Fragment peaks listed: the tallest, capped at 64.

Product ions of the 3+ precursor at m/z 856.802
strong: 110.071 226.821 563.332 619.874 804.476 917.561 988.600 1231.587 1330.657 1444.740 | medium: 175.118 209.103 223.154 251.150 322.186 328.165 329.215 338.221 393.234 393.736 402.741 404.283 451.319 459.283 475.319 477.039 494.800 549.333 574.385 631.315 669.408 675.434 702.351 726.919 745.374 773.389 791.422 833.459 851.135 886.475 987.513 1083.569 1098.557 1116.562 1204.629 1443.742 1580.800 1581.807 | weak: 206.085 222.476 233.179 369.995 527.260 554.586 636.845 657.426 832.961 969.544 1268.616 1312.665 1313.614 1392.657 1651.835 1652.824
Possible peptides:
#1 [TMTpro]-VAVTELAHIVDETLAANNLDR [0.99]
Formula: C105[13C]7H187N29[15N]2O37
Theoretical neutral mass: 2567.3880 Da
Intensity explained: 75%
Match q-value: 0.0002
Peak annotations:
b7 988.600
y12 1330.657
b5 804.476
b8 2+ 563.332
H immonium 110.071
y11 1231.587
b9 2+ 619.874
y13 iso1 1444.740
b6 917.561
y10 1116.562
y7 773.389
y13 1443.742
b3 574.385
y1 175.118
y9 987.513
b4 675.434
b1 404.283
b11 2+ 726.919
y6 702.351
y14 iso1 1581.807
b2 475.319
y8 886.475
y14 1580.800
b10 2+ 669.408
int(HI-CO) 223.154
int(HI) 251.150
int(LAH) 322.186
y5 631.315
y10-H2O 1098.557
int(AH) 209.103
b4-H2O 657.426
b13-H2O 2+ 832.961
b16 2+ 969.544
y15 1651.835

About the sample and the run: Cleaved with trypsin. The measurements were made on Orbitrap Fusion Lumos.